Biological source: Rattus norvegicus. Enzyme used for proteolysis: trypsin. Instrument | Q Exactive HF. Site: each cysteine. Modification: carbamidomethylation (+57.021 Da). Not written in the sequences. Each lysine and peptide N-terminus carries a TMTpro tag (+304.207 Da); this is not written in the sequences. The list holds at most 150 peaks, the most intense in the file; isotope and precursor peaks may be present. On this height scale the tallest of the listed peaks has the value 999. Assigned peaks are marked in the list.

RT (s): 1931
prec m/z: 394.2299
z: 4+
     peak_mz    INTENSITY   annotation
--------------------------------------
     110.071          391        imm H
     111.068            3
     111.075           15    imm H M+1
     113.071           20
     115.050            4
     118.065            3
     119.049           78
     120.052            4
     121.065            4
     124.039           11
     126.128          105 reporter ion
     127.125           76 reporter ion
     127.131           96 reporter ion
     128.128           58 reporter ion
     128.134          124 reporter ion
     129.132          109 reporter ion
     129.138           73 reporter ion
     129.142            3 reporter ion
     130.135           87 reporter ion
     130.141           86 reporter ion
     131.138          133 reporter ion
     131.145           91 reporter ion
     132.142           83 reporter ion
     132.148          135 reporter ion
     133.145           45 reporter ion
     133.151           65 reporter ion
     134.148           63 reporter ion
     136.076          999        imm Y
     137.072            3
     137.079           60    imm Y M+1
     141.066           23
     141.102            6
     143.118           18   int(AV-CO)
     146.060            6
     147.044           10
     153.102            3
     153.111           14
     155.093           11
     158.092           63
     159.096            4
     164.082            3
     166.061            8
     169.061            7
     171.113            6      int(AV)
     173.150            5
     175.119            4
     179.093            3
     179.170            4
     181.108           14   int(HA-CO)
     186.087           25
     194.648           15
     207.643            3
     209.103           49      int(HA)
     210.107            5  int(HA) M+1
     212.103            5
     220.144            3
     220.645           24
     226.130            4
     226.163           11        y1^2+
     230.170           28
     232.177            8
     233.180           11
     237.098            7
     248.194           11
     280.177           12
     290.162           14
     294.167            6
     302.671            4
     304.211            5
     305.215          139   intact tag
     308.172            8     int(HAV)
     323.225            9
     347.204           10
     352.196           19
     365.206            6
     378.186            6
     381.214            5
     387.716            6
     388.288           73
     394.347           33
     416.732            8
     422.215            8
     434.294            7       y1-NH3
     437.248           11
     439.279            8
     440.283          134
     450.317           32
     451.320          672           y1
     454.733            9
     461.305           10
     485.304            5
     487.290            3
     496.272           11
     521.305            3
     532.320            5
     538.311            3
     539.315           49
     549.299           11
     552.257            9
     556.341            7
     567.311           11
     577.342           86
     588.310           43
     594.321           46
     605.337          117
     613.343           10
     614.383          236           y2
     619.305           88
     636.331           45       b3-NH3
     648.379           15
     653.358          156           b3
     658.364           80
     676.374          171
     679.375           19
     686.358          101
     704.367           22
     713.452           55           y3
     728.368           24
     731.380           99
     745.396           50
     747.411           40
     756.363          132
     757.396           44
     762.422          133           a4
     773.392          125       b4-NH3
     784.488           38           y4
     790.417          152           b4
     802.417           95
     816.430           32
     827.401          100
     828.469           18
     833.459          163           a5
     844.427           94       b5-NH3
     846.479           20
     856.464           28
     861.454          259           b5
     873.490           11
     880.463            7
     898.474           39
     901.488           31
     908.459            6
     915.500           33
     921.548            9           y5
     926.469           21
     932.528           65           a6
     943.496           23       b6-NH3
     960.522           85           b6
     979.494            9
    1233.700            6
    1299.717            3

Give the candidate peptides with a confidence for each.
NAYHAVYK, 99%

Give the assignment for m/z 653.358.
That's b3 at m/z 653.358, in other words the first 3 residues (NAY), charge 1+.

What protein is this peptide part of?
Nck-associated protein 1 (Nckap1, P55161), residues 1114 to 1121.